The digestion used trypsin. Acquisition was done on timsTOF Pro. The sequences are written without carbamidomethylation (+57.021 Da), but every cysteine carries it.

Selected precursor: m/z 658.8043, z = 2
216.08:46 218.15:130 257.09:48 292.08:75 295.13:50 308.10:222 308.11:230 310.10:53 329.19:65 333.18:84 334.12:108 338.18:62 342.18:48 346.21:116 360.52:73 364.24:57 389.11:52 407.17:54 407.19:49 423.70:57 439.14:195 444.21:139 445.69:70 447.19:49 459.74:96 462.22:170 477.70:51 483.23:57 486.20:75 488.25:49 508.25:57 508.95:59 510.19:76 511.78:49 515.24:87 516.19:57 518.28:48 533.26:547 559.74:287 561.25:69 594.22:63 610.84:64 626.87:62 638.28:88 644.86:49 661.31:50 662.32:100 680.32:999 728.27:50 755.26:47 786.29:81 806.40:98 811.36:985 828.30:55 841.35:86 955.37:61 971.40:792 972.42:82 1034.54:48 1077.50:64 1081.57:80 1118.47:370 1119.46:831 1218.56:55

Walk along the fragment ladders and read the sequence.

With a charge of 2+, the precursor at m/z 658.8043 amounts to 1315.594 Da as a neutral molecule.

y-ion ladder, read starting at the C-terminus, from H2O plus a proton (19.018):
y2 218.15: +199.13 = a gap, perhaps A + K
y3 333.18: +115.03 = D
y4 462.22: +129.04 = E
y5 533.26: +71.04 = A
y6 680.32: +147.06 = F
y7 811.36: +131.04 = M
y8 971.40: +160.04 = C(+57.02)
y9 1118.47: +147.07 = F
End of the y ladder to MH+: 198.13 = perhaps V + V

Reading, N- to C-terminus: (198.13 Da)FCMFAED(199.13 Da) (unresolved stretches are given as masses).

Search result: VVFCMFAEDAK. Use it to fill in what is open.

- VV: calculated 198.137, observed 198.13
- AK: calculated 199.132, observed 199.13
The whole peptide comes to 1315.594 Da, against 1315.594 measured.

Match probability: 99%
Peak identities: 680.32 y6, 811.36 y7, 971.40 y8, 533.26 y5, 1118.47 y9, 559.74 y9²⁺, 308.11 int(FC), 439.14 int(FCM), 462.22 y4, 444.21 y4-H2O, 218.15 y2, 346.21 b3, 662.32 y6-H2O, 333.18 y3, 292.08 int(CM), 486.20 y8²⁺